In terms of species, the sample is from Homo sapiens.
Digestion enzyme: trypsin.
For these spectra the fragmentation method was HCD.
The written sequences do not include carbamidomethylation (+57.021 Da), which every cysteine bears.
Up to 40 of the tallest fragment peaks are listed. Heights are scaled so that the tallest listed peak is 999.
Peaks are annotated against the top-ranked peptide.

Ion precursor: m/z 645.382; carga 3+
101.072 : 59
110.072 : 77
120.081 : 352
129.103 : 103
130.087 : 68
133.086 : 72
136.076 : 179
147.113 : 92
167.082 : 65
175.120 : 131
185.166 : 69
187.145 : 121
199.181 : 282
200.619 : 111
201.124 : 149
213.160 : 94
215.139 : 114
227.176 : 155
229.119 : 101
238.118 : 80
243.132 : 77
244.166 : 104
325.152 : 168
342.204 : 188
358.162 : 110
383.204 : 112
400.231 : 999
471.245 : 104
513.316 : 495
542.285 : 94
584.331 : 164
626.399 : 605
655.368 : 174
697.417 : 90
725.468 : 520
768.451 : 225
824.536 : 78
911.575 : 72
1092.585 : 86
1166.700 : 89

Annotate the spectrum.
175.120 y1+ | 185.166 int. VL-CO | 199.181 a2+ | 200.619 y4++ | 201.124 int. LD-CO | 213.160 int. VL | 227.176 b2+ | 229.119 int. LD | 342.204 b3+ | 358.162 int. DLE | 383.204 y4-NH3+ | 400.231 y4+ | 471.245 int. LDLE | 513.316 y5+ | 584.331 b5+ | 626.399 y6+ | 697.417 b6+ | 725.468 y7+ | 768.451 b7+ | 824.536 y8+ | 911.575 y9+ | 1092.585 b11-H2O+ | 1166.700 y12+

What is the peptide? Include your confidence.
LLDLELAPSASVVLLPAGR
P(correct): 99%

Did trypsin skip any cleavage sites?
Zero missed sites.

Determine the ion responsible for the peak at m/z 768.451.
Identity of m/z 768.451: b7+ - the first 7 residues (LLDLELA), charge 1+.

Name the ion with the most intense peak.
Peak at m/z 400.231, assigned y4+: the last 4 residues (PAGR), charge 1+.